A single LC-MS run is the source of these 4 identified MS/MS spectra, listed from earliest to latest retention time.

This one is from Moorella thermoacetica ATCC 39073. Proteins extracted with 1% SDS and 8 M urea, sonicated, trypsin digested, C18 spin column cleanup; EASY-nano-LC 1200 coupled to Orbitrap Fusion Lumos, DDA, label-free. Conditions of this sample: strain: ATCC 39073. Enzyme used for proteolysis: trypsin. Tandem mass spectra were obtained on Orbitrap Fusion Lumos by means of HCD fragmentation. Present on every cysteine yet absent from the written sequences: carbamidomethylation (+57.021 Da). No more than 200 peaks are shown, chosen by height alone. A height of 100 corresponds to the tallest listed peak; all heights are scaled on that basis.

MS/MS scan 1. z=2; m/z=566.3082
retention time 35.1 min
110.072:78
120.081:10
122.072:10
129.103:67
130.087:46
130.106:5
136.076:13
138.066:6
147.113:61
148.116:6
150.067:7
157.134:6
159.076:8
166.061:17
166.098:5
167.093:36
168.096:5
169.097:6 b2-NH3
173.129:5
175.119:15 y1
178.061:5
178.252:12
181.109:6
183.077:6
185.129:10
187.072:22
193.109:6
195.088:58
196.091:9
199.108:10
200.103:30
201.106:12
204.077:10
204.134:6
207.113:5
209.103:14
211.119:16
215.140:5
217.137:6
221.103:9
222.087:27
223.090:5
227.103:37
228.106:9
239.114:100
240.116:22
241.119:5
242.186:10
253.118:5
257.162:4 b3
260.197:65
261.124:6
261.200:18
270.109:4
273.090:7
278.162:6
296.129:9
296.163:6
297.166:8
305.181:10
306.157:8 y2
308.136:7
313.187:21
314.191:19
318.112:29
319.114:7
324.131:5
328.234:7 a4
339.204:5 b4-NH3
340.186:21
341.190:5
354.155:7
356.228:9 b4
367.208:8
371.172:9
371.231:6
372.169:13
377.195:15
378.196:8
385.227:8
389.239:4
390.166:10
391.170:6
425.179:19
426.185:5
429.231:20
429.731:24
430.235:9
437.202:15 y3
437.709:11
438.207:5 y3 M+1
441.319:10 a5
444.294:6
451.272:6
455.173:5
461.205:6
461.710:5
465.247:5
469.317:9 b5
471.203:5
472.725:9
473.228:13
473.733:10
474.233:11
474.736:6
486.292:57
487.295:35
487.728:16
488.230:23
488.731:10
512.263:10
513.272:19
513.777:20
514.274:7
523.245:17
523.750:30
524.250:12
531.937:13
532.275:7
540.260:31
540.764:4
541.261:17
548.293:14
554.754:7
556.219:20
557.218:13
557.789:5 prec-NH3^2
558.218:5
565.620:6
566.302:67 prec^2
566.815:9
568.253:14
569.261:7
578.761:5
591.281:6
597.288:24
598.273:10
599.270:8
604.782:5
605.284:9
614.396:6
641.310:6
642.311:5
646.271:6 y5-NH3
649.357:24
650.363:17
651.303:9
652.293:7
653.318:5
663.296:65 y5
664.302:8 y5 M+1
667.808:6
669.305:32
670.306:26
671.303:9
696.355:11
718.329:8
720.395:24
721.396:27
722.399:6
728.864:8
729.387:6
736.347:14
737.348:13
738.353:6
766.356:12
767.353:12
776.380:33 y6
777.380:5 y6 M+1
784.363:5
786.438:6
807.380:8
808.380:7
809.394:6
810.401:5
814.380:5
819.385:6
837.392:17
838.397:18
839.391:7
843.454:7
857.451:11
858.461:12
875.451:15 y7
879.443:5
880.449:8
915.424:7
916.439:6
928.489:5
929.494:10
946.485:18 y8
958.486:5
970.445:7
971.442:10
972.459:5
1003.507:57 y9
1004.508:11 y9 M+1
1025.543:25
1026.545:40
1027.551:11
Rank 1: KGAVLPEMMR
Probability: 0.90
Measured neutral mass: 1130.602 Da | Order not fixed by the main ion series: P6-E7

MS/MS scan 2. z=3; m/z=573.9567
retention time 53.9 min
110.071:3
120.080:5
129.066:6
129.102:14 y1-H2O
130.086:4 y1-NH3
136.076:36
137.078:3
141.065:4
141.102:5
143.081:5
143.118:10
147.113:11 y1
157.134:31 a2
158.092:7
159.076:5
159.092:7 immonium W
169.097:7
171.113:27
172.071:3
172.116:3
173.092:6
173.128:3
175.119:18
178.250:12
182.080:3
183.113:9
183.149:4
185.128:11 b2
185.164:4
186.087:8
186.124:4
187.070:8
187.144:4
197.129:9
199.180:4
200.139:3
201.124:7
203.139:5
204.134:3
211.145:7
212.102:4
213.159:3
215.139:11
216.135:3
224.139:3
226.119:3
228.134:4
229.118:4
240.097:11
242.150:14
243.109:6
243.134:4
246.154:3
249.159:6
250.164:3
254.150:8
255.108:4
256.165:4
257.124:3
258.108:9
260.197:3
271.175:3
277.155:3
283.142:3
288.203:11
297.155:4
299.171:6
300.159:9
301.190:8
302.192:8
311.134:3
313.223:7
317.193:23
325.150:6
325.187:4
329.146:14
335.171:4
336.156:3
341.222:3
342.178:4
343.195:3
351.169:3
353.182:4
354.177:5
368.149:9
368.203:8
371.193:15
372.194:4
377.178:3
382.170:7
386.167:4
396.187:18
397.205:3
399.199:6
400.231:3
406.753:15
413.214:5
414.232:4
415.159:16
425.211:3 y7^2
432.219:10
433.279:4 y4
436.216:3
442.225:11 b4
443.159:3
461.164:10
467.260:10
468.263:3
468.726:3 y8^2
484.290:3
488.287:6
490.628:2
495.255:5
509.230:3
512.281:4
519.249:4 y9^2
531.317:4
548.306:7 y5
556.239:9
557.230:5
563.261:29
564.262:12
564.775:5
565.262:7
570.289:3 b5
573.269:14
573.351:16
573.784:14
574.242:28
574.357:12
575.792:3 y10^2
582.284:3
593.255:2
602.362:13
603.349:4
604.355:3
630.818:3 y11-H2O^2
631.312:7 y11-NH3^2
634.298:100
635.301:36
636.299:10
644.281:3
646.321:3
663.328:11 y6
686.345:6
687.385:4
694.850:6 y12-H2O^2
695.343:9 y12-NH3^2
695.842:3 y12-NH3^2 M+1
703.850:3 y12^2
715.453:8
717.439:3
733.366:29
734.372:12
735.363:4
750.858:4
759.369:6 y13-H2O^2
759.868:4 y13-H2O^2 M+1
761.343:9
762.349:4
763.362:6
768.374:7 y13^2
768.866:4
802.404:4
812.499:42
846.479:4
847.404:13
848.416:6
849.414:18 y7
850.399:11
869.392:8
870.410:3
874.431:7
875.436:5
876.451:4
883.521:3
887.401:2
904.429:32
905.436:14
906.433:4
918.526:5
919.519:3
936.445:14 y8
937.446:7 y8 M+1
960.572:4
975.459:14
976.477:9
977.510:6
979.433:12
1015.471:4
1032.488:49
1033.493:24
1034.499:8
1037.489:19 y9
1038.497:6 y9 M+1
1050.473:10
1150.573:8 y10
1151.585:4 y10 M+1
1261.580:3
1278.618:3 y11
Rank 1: ALEQQLTSWDDASKK
Probability: 0.99
Measured neutral mass: 1718.848 Da | Order not fixed by the main ion series: A1-L2, A12-K14

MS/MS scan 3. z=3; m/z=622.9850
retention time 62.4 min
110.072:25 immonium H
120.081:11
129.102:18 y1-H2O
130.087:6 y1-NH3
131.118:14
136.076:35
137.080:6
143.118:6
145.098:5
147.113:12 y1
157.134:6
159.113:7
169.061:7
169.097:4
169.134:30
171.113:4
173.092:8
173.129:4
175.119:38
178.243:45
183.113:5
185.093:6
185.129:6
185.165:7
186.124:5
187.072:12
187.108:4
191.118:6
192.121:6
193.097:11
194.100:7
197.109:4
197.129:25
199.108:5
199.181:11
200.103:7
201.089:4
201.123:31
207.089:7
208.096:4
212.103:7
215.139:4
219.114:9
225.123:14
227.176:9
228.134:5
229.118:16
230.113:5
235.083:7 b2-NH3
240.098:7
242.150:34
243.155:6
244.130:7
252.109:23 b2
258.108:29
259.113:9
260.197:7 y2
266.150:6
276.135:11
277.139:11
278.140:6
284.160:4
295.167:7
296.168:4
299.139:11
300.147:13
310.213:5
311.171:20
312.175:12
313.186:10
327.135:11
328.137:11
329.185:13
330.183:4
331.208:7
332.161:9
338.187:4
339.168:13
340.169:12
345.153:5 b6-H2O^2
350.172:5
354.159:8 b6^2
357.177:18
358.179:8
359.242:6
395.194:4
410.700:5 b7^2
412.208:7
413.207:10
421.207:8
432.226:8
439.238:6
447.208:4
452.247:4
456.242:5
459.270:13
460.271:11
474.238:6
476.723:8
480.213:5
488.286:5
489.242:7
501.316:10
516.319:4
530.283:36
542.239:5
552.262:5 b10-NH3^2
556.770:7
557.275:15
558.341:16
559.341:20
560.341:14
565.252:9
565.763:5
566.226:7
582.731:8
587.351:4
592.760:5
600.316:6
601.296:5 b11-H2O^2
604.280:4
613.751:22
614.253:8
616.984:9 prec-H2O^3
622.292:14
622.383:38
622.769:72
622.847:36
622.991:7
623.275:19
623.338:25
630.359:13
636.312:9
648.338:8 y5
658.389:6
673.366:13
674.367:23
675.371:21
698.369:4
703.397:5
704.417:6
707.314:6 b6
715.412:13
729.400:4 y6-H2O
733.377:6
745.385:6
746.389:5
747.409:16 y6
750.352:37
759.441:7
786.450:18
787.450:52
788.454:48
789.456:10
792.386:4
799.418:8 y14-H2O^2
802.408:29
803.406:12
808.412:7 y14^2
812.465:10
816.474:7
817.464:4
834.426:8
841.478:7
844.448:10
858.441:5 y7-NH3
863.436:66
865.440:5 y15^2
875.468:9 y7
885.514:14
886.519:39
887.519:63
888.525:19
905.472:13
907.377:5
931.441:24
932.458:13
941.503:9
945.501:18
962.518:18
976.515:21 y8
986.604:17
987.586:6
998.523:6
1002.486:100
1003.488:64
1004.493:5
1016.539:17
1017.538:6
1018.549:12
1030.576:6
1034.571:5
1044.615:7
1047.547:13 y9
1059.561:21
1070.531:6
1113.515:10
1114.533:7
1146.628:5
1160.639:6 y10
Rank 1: HNPDKDLATQVQEMIK
Probability: 0.90
Measured neutral mass: 1865.933 Da | Order not fixed by the main ion series: P3-D6, Q12-M14
Apparently also in the isolation window: IQAEGDEAVGVR/2 at m/z 622.32, with y1 = 175.12; b2 = 242.15; b3 = 313.19; y3 = 331.21; y5 = 501.32; y6 = 630.36; y7 = 745.39; y8 = 802.41; y9 = 931.44; y10 = 1002.49

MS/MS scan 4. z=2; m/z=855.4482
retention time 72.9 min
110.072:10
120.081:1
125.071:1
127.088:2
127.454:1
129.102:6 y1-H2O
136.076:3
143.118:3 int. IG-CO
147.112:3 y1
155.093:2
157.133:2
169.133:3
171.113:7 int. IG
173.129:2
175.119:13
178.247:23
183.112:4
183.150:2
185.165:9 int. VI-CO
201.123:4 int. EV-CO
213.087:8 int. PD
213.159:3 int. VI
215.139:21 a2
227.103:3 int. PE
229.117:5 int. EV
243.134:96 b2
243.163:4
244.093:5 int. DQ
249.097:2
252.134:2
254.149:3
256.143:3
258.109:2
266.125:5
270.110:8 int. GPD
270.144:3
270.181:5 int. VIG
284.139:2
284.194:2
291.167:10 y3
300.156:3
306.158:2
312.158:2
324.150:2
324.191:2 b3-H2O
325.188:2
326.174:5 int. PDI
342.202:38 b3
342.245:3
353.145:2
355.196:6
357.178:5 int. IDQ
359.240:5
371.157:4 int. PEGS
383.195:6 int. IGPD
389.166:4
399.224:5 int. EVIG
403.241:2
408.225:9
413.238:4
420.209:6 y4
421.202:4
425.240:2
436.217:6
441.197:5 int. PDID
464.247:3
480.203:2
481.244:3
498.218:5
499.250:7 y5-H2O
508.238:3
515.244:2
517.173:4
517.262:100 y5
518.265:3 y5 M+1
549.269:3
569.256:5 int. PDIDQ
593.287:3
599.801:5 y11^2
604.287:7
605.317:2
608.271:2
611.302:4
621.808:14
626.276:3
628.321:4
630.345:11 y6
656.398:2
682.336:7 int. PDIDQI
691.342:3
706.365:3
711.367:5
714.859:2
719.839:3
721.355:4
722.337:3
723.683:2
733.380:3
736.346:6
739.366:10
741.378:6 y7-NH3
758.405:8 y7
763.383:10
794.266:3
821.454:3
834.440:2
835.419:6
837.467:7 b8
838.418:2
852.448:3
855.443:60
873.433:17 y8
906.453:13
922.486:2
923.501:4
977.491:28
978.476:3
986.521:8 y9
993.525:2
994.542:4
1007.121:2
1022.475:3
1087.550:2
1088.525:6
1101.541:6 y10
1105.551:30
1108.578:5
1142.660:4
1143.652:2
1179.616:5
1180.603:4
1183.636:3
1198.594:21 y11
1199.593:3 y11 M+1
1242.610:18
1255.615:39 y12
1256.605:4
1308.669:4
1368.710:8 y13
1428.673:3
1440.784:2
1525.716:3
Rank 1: IEVIGPDIDQIPEGSK
Probability: 0.90
Protein: Carbon monoxide dehydrogenase/acetyl-CoA synthase subunit alpha (P27988) | Protein's organism: Moorella thermoacetica | Measured neutral mass: 1708.882 Da | Order not fixed by the main ion series: I1-E2, G14-S15